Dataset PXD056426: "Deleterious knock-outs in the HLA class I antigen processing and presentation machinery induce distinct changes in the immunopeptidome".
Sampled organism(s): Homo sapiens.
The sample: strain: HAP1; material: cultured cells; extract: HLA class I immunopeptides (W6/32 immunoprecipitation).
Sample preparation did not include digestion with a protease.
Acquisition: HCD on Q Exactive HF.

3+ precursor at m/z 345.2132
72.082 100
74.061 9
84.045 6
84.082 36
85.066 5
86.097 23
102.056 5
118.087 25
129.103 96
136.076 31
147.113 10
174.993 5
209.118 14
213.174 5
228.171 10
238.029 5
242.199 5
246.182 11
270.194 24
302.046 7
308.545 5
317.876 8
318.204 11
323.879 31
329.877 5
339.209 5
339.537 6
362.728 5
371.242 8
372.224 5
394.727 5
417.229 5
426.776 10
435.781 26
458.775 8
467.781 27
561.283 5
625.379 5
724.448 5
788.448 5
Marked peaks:
72.082 Imm-V
84.082 Imm-K-NH3
86.097 Imm-L/I
118.087 y1
209.118 b3^2
228.171 y2-H2O
242.199 a2
246.182 y2
270.194 b2
323.879 precursor-CH4SO^3
339.209 precursor-H2O^3
339.537 precursor-NH3^3
372.224 internal SGKV
394.727 b7^2
417.229 b3
458.775 b8^2
561.283 b5
625.379 b6-CH4SO
724.448 b7-CH4SO
788.448 b7
Top hit: RLM(+15.99)SGKVKV 99%
Elemental formula: C44H84N14O12S; Calculated monoisotopic mass: 1032.6114 Da; Matched intensity: 54%; Precursor neutral mass: 1032.618 Da